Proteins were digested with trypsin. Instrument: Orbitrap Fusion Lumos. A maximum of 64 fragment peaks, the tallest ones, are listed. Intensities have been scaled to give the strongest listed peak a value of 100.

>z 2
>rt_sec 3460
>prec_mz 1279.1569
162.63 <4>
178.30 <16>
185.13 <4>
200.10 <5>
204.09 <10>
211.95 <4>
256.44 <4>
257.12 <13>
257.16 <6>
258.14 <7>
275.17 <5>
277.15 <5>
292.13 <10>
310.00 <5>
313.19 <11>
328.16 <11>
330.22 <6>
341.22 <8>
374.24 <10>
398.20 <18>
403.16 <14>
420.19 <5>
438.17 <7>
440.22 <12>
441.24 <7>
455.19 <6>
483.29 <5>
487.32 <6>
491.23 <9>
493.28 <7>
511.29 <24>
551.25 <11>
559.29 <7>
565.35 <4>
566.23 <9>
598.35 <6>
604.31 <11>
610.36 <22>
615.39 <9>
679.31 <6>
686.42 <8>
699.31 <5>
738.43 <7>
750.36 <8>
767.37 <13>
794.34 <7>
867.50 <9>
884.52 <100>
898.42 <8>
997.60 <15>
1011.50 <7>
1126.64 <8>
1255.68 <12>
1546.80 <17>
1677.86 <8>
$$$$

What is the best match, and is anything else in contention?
{"IAQQYFLM[+15.9949]YQEEIPTAQLVQK": 0.99}

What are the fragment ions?
185.13 is b2; 200.10 is int AQ; 257.12 is int QQ; 257.16 is y2-H2O; 258.14 is y2-NH3; 275.17 is y2; 292.13 is int QY; 313.19 is b3; 328.16 is int AQQ; 341.22 is int QLV; 374.24 is y3; 398.20 is int PTAQ; 420.19 is int QQY; 441.24 is b4; 487.32 is y4; 491.23 is int AQQY; 511.29 is int PTAQL; 598.35 is y5-NH3; 604.31 is b5; 610.36 is int PTAQLV; 615.39 is y5; 686.42 is y6; 867.50 is y8-NH3; 884.52 is y8; 997.60 is y9; 1011.50 is b8; 1126.64 is y10; 1255.68 is y11; 1546.80 is y13

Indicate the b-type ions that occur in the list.
b2, b3, b4, b5 and b8.

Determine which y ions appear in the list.
y2, y3, y4, y5, y6, y8, y9, y10, y11 and y13.

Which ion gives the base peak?
That peak, m/z 884.52, is y8: the last 8 residues (PTAQLVQK), charge 1+.